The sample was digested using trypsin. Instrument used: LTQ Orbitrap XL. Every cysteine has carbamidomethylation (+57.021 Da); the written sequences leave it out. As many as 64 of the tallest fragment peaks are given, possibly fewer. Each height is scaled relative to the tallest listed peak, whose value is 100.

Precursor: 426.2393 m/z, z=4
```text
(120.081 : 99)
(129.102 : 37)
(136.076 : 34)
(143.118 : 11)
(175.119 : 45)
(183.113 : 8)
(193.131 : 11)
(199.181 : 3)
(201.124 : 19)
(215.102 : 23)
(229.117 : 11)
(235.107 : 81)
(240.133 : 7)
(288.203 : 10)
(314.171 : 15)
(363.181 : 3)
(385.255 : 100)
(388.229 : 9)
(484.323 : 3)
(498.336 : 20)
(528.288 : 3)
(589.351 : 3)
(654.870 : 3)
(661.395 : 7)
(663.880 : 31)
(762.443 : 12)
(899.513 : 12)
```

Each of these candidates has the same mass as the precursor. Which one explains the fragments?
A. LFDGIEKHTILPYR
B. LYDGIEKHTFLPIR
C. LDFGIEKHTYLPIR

It is C, LDFGIEKHTYLPIR. Matching b and y ions: 6 for A, 5 for B and 11 for C.

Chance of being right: 99%
Explained peaks: 175.119: y1, 288.203: y2, 385.255: y3, 193.131: y3^2, 498.336: y4, 661.395: y5, 762.443: y6, 899.513: y7, 663.880: y11^2, 229.117: b2, 314.171: b8^3, 654.870: y11-H2O^2, 528.288: b5-H2O, 201.124: a2, 120.081: immonium F, 136.076: immonium Y